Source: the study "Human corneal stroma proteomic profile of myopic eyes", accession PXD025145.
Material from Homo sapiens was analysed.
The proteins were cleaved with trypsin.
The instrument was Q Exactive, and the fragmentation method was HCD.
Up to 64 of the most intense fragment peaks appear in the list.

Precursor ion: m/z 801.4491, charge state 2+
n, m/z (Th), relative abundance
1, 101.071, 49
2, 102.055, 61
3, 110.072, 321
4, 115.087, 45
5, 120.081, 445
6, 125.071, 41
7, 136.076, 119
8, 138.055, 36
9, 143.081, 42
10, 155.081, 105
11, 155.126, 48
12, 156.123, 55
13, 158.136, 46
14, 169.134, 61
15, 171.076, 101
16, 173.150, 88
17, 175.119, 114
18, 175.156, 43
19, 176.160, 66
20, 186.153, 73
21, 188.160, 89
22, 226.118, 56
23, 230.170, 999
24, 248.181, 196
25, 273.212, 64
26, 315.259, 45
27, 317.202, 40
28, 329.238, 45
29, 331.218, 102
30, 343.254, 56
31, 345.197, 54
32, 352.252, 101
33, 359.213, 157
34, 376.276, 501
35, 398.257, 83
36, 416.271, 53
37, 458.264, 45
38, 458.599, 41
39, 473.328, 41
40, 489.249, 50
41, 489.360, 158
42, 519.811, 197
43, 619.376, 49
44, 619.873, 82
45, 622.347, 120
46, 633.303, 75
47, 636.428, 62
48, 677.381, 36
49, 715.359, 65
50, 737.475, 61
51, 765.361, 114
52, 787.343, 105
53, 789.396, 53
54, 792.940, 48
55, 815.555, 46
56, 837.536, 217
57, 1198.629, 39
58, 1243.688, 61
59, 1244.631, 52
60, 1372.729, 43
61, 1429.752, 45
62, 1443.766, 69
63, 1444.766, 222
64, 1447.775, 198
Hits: unassigned
Precursor neutral mass: 1600.884 Da